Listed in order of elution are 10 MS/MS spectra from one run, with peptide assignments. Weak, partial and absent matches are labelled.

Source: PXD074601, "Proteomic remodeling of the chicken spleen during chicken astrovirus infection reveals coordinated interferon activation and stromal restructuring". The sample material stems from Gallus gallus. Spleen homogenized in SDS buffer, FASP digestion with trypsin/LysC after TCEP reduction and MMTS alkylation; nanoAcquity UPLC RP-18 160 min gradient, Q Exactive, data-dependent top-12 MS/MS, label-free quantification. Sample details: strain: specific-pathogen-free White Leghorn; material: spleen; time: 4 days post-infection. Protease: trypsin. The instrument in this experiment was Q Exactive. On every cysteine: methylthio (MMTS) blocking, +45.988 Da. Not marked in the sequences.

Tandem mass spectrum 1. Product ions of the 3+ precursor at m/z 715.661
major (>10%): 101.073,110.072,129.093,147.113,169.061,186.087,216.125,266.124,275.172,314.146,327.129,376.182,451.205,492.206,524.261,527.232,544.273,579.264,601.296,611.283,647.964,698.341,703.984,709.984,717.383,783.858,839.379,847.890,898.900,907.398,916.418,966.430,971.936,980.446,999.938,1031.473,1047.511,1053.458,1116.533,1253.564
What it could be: no peptide assigned
Measured neutral mass: 2143.961 Da

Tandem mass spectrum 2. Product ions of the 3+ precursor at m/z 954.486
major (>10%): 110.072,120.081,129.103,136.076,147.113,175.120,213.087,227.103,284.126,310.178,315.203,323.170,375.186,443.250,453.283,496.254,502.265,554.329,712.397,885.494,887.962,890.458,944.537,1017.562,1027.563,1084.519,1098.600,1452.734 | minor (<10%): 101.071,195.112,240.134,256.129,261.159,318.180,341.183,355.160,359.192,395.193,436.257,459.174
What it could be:
1. LFGTSPAPEPSPPQPDAAAAAPPHPAAPAK isolated at M+3: 0.90
Protein match: Rab-like protein 6 (RABL6, A0A8V1AKH3)
Measured neutral mass: 2860.436 Da (M+3 peak)
Explained peaks:
101.071  Q immonium
110.072  H immonium
120.081  F immonium
129.103  y1-H2O
147.113  y1
195.112  internal PP
213.087  internal PD
227.103  internal PE
240.134  internal AAP
256.129  internal SPA
261.159  b2
284.126  internal PDA
315.203  y3
318.180  b3
323.170  internal PPQ
355.160  internal PDAA
395.193  internal PAPE
443.250  y9++
554.329  y6
885.494  y9
887.962  y19++
1027.563  y11
1084.519  b11
1098.600  y12

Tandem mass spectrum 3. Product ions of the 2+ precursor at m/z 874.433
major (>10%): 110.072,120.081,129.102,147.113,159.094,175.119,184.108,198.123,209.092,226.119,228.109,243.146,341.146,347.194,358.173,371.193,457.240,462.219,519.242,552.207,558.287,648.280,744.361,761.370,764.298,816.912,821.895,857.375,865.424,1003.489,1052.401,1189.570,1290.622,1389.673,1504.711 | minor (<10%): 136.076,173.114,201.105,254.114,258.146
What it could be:
1. NKDVTWELLEGDAEK isolated at M+1: 0.99
Protein match: Sjogren syndrome antigen B (SSB, A0A8V0ZTE2)
Measured neutral mass: 1746.851 Da (M+1 peak)
Explained peaks:
129.102  y1-H2O
147.113  y1
159.094  W immonium
226.119  b2-NH3
243.146  b2
258.146  y2-H2O
341.146  b3-NH3
347.194  y3
358.173  b3
457.240  b4
462.219  y4
519.242  y5
558.287  b5
648.280  y6
744.361  b6
761.370  y7
816.912  y14++
865.424  precursor-NH3++
1003.489  y9
1189.570  y10
1290.622  y11
1389.673  y12
1504.711  y13

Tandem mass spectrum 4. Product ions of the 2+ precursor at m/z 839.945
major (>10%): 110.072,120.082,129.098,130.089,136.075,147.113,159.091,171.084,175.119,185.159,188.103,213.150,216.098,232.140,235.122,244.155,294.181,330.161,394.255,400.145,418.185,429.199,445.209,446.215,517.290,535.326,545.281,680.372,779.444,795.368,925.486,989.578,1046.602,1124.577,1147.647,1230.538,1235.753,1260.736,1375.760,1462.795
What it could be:
1. NTSDITGPIVLQTYR isolated at M+1: 0.99
Protein match: Neutrophil cytosolic factor 1C pseudo (NCF1C, A0A8V1ACM1)
Measured neutral mass: 1677.875 Da (M+1 peak)
Explained peaks:
136.075  Y immonium
175.119  y1
188.103  a2
216.098  b2
400.145  b4-H2O
680.372  y5
779.444  y6
989.578  y8
1046.602  y9
1147.647  y10
1260.736  y11
1375.760  y12
1462.795  y13

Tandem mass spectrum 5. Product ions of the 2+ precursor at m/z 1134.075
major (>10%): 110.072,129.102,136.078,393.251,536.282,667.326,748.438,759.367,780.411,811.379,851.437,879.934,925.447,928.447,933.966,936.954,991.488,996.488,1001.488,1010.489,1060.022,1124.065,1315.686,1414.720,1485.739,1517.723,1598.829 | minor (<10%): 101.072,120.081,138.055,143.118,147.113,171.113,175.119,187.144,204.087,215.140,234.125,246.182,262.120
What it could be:
1. AVLDHMLAHREEDIQNFVK isolated at M+2: 0.99
Protein match: Enoyl-CoA delta isomerase 1, mitochondrial (ECI1, A0A8V0YYX3)
Measured neutral mass: 2266.135 Da (M+2 peak)
Explained peaks:
101.072  Q immonium
110.072  H immonium
120.081  F immonium
129.102  y1-H2O
143.118  a2
147.113  y1
171.113  b2
234.125  internal NF-CO
246.182  y2
262.120  internal NF
393.251  y3
536.282  b5
667.326  b6
748.438  y6
759.367  b13++
780.411  b7
851.437  b8
879.934  b15++
925.447  y15-NH3++
928.447  b16-NH3++
933.966  y15++
936.954  b16++
991.488  y16++
1001.488  b17-H2O++
1010.489  b17++
1060.022  b18++
1124.065  precursor-H2O++
1414.720  y11
1485.739  y12
1517.723  b13
1598.829  y13

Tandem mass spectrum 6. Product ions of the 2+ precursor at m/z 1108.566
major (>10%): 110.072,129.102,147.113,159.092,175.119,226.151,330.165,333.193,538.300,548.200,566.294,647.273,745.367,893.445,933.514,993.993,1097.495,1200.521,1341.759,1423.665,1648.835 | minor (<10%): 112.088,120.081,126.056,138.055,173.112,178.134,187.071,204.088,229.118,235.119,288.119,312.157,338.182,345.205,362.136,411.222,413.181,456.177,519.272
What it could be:
1. IDTVHPKPDYDAAVQFLER isolated at M+2: 0.90
Protein match: N-acyl-aliphatic-L-amino acid amidohydrolase (ACY1, A0A8V1AGV2)
Measured neutral mass: 2215.117 Da (M+2 peak)
Explained peaks:
110.072  H immonium
112.088  R-NH3 immonium
120.081  F immonium
175.119  y1
187.071  internal DA
229.118  b2
235.119  internal HP
312.157  b3-H2O
330.165  b3
338.182  internal TVH
411.222  b4-H2O
538.300  a5
566.294  b5
893.445  y15++
933.514  y8
1423.665  b13
1648.835  y14

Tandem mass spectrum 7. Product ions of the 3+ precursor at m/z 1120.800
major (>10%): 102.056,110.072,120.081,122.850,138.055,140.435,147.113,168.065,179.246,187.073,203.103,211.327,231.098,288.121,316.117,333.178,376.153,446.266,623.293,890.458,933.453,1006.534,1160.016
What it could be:
1. TEGEEESYDPYDFSDAEQEMPEVQAHTPK isolated at M+2: 0.60
Measured neutral mass: 3359.378 Da (M+2 peak)
Explained peaks:
102.056  E immonium
110.072  H immonium
120.081  F immonium
147.113  y1
187.073  internal EG
203.103  a2
231.098  b2
288.121  b3
316.117  internal EGE
376.153  internal YDP
1006.534  y9
1160.016  y20++

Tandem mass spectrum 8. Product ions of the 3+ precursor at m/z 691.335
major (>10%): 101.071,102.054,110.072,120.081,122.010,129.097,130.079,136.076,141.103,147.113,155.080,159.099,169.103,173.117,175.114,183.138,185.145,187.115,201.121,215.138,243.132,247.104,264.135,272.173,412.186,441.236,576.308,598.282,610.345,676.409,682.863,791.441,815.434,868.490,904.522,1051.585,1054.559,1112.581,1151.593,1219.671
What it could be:
1. QYCPAENPAFLDYLKPR isolated at M+1: 0.90
Measured neutral mass: 2070.983 Da (M+1 peak)
Explained peaks:
101.071  a1
102.054  E immonium
120.081  F immonium
136.076  Y immonium
264.135  a2
272.173  y2
610.345  y10++
676.409  y5
791.441  y6
904.522  y7
1051.585  y8
1219.671  y10

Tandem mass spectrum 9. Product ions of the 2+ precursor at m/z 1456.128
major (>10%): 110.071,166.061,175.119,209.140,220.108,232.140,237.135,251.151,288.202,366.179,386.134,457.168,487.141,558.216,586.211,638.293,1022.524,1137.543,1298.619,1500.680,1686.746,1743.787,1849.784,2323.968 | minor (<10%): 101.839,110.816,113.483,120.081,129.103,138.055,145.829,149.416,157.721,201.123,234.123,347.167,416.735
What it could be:
1. VHCAEPFTEYWTCIDYSNLQELR isolated at M+2: 0.90
Protein match: NADH dehydrogenase [ubiquinone] 1 alpha subcomplex subunit 8 (NDUFA8, A0A8V1ADS5)
Measured neutral mass: 2910.241 Da (M+2 peak)
Explained peaks:
110.071  H immonium
120.081  F immonium
175.119  y1
209.140  a2
237.135  b2
288.202  y2
386.134  b3
457.168  b4
487.141  internal HCAE
558.216  a5
586.211  b5
1022.524  y8
1137.543  y9
1500.680  y12
1686.746  y13

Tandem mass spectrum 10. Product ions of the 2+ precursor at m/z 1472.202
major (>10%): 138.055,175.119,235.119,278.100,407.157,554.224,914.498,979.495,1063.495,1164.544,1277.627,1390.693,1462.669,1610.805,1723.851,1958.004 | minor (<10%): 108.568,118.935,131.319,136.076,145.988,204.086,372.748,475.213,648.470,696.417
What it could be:
1. NYEFMWNPHLGYILTCPSNLGTGLR isolated at M+1: 0.85
Protein match: Creatine kinase B-type (CKB, P05122)
Measured neutral mass: 2942.389 Da (M+1 peak)
Explained peaks:
136.076  Y immonium
175.119  y1
235.119  internal PH
407.157  b3
554.224  b4
914.498  y9
979.495  y18++
1063.495  y10
1164.544  y11
1277.627  y12
1390.693  y13
1462.669  precursor-H2O++
1610.805  y15
1958.004  y18